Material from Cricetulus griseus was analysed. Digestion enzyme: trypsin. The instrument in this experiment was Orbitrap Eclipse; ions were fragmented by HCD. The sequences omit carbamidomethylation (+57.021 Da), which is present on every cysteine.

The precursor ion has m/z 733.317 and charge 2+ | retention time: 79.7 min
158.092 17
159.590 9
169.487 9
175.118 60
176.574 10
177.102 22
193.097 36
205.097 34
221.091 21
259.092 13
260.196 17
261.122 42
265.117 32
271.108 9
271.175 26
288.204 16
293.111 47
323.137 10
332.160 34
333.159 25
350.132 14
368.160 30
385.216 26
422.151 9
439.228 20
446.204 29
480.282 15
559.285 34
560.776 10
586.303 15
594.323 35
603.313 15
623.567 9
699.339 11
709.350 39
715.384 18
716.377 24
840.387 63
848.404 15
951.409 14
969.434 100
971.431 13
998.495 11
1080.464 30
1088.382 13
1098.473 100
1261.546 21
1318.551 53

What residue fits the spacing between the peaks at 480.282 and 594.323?
The two peaks differ by 114.041; this matches asparagine (N), residue mass 114.043.

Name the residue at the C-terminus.
Lysine (K)

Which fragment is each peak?
mz,ion
177.102,a2
193.097,int GY-CO
205.097,b2
221.091,int GY
259.092,int EE
260.196,y2
265.117,int YE-CO
293.111,int YE
350.132,int GYE
368.160,b3
480.282,y4
594.323,y5
709.350,y6
840.387,y7
951.409,y8-H2O
969.434,y8
1080.464,y9-H2O
1098.473,y9
1261.546,y10
1318.551,y11

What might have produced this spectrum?
* FGYEEMDNGYLK: 0.99